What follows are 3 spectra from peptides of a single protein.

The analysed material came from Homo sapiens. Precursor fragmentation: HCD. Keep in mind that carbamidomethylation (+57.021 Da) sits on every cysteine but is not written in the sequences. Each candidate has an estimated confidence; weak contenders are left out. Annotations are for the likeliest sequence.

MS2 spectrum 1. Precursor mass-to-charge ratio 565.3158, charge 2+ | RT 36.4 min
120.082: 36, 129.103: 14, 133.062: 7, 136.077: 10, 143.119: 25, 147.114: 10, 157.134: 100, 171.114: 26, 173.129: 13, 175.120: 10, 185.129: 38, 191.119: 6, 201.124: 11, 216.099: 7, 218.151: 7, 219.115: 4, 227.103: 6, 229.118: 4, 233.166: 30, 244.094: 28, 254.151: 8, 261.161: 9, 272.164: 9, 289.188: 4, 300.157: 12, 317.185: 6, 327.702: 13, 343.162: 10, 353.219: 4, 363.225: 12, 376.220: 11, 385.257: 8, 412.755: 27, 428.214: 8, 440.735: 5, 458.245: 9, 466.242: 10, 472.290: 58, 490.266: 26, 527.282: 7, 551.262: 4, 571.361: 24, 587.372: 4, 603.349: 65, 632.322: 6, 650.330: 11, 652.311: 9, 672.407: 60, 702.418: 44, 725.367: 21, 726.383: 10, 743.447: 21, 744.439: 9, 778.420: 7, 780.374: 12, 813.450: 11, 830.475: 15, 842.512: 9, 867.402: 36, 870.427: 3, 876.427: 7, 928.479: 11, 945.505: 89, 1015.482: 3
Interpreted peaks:
y1 147.114
y2 218.151
y3 289.188
y4 376.220
y5 490.266
y6 603.349
y7 702.418
y8 830.475
y9 945.505
b2 185.129
b3 300.157
b4 428.214
b5 527.282
y1-H2O 129.103
y2-NH3 201.124
y8-NH3 813.450
y9-NH3 928.479
a2 157.134
a3 272.164
internal-DQ-CO 216.099
internal-ID 229.118
internal-DQ 244.094
internal-DQV 343.162
Ranking:
  AIDQVINSAAK (0.99)

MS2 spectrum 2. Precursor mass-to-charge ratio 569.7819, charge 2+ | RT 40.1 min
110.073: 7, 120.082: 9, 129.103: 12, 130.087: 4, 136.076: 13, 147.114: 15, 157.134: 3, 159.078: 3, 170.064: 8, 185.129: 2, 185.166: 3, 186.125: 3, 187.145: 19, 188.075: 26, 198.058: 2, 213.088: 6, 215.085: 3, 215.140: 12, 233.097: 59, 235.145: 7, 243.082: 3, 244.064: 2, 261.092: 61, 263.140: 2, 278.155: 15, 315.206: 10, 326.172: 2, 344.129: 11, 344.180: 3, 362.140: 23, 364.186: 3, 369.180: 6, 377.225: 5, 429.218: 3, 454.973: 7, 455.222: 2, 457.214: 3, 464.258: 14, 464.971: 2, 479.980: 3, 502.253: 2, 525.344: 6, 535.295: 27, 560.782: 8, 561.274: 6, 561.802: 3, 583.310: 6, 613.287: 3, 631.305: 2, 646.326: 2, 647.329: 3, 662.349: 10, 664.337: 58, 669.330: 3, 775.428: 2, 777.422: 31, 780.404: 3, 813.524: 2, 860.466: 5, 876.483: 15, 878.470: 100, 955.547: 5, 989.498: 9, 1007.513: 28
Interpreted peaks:
y1 147.114
y2 278.155
y3 377.225
y4 464.258
y5 535.295
y6 664.337
y7 777.422
y8 878.470
y9 1007.513
b2 261.092
b3 362.140
y1-H2O 129.103
y1-NH3 130.087
y6-H2O 646.326
y8-H2O 860.466
y9-H2O 989.498
b2-H2O 243.082
b3-H2O 344.129
b4-H2O 457.214
a2 233.097
internal-AS 159.078
internal-TI-CO 187.145
internal-TI 215.140
Ranking:
  METIEASVMK (0.99)

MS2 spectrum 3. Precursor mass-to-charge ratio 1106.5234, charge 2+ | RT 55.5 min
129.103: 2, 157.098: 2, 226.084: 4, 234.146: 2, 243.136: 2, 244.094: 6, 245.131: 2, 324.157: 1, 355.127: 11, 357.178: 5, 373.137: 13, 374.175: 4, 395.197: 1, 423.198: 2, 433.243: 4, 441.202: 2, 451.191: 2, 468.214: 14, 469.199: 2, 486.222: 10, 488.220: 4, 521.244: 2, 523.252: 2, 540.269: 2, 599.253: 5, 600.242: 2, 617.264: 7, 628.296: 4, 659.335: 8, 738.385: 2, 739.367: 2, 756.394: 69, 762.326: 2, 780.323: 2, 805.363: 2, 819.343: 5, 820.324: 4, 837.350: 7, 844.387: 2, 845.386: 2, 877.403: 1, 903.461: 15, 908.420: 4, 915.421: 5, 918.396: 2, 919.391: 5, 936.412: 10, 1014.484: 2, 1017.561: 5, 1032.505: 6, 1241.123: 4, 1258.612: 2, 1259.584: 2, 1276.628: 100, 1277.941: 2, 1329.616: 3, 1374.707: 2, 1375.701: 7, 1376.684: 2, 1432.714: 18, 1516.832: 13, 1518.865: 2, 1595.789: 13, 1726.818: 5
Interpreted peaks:
y2 234.146
y4 433.243
y6 659.335
y7 756.394
y8 903.461
y9 1032.505
y11 1276.628
y12 1375.701
y13 1432.714
y14 1595.789
y15 1726.818
b2 244.094
b3 373.137
b4 486.222
b5 617.264
b6 780.323
b7 837.350
b8 936.412
y1-H2O 129.103
y7-H2O 738.385
y7-NH3 739.367
y9-H2O 1014.484
y11-H2O 1258.612
b2-H2O 226.084
b3-H2O 355.127
b4-H2O 468.214
b4-NH3 469.199
b5-H2O 599.253
b5-NH3 600.242
b6-H2O 762.326
b7-H2O 819.343
b7-NH3 820.324
b8-H2O 918.396
b8-NH3 919.391
a8 908.420
internal-GV 157.098
internal-EL 243.136
internal-LM 245.131
internal-PPE 324.157
internal-NEL 357.178
internal-ELM 374.175
internal-PPEA 395.197
internal-NELM 488.220
internal-PFEF 521.244
internal-PPEAQ 523.252
Ranking:
  ENELMYGVPFEFPPEAQSK (0.99)

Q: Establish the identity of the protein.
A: Pyruvate dehydrogenase E1 component subunit beta, mitochondrial (PDHB, P11177).

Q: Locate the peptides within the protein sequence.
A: AIDQVINSAAK (119-129), ENELMYGVPFEFPPEAQSK (201-219), METIEASVMK (276-285).

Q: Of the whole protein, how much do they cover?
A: The peptides cover 40 of the 359 residues, i.e. 11%.